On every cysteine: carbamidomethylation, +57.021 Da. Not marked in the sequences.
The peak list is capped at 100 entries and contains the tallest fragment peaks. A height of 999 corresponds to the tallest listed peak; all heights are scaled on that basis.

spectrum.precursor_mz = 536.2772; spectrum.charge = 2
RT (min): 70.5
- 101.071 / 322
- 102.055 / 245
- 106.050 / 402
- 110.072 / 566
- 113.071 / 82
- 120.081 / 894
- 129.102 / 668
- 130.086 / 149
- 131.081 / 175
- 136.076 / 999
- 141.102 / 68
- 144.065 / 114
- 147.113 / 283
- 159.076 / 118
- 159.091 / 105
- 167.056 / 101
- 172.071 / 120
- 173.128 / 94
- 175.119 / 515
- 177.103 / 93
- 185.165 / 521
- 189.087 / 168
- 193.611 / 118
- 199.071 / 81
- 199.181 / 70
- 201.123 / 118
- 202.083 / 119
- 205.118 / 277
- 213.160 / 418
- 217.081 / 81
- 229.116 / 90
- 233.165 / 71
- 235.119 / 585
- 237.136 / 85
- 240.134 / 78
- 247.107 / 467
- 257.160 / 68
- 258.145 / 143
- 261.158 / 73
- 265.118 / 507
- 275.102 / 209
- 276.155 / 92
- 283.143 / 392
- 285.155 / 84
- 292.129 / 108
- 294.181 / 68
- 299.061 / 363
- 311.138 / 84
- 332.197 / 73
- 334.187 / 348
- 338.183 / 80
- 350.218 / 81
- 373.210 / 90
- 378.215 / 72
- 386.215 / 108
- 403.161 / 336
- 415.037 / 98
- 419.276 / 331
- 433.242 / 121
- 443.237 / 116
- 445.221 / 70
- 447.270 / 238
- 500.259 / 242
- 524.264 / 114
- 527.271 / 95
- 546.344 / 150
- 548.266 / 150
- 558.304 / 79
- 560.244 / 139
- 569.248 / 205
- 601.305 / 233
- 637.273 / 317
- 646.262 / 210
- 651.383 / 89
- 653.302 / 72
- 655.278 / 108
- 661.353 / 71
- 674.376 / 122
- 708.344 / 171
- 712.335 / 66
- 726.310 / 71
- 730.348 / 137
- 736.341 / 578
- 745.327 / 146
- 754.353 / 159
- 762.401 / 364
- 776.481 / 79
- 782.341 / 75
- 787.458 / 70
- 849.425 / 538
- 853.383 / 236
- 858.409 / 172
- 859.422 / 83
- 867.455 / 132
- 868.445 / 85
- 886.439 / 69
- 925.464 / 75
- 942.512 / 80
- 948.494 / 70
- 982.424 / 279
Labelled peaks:
- 106.05: y1 +S
- 205.12: y2 +V
- 651.38: y6
- 942.51: y8 +YQ
- 655.28: b5
- 754.35: b6 +V
- 275.10: b2-H2O
- 403.16: b3-H2O
- 637.27: b5-H2O
- 736.34: b6-H2O
- 849.43: b7-H2O
- 948.49: b8-H2O
- 102.06: a1
- 265.12: a2
- 527.27: parent-H2O²⁺
- 334.19: int PHV
- 350.22: int HVI
- 447.27: int PHVI
- 546.34: int PHVIV
- 101.07: imm. Q
- 110.07: imm. H
- 136.08: imm. Y
Sequence: EYQPHVIVS [almost certain]
PTMs: none
Explained intensity: 34%
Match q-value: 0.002
Protein match: Alpha-adducin (ADD1, P35611)
Organism: Homo sapiens
Specificity: one end was not made by the enzyme
Order taken from the database: Y2-Q3, P4-H5

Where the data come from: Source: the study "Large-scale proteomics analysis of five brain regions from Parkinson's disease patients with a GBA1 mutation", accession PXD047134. The material is from Homo sapiens. Digested with trypsin. Fragmentation was carried out by HCD, with Q Exactive HF as the instrument.